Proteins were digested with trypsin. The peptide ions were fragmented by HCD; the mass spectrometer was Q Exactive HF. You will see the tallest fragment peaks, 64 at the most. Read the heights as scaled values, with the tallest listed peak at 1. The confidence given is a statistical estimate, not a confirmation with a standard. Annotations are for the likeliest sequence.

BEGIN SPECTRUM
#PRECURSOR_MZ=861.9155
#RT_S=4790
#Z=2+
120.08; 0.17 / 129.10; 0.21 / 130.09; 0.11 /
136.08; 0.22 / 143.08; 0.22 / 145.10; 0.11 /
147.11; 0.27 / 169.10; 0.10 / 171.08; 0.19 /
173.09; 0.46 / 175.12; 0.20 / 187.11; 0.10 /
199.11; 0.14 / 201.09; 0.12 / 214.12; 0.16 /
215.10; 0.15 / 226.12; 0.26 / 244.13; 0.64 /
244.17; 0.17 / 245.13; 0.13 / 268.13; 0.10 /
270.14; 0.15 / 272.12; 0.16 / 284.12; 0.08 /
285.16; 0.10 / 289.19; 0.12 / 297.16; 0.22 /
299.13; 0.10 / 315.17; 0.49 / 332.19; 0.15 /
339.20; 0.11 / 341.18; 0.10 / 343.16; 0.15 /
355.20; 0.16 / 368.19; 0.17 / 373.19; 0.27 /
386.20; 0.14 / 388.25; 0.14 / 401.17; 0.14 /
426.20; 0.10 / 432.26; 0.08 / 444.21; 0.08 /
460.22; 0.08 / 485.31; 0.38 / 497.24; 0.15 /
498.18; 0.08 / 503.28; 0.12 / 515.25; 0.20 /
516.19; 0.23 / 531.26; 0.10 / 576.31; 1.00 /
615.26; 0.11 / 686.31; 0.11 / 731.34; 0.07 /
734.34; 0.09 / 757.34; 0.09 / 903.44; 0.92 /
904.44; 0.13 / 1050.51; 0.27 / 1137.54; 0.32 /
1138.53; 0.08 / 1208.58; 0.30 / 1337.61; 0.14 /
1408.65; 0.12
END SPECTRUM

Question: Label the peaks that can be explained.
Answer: 903.44 y9 | 244.13 b3 | 315.17 b4 | 173.09 b2 | 1137.54 y11 | 1208.58 y12 | 1050.51 y10 | 147.11 y1 | 226.12 b3-H2O | 297.16 b4-H2O | 143.08 AA internal | 129.10 y1-H2O | 515.25 b6 | 120.08 imm. F | 368.19 b5-H2O | 214.12 AAA internal | 272.12 AAE internal | 215.10 DV internal | 497.24 b6-H2O | 343.16 AAAE internal | 401.17 PSTD internal | 1337.61 y13 | 386.20 b5 | 388.25 y4 | 245.13 FP internal | 1408.65 y14 | 201.09 AE internal | 289.19 y3 | 503.28 y5 | 130.09 y1-NH3 | 615.26 PSTDDV internal | 145.10 a2 | 187.11 DV-CO internal | 285.16 AAAA internal | 731.34 y15-H2O++

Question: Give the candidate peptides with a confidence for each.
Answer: TAAAAEASFPSTDDVAAK
Certainty: near certain

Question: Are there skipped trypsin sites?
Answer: No site was missed.

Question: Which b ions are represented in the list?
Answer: b2, b3, b4, b5 and b6.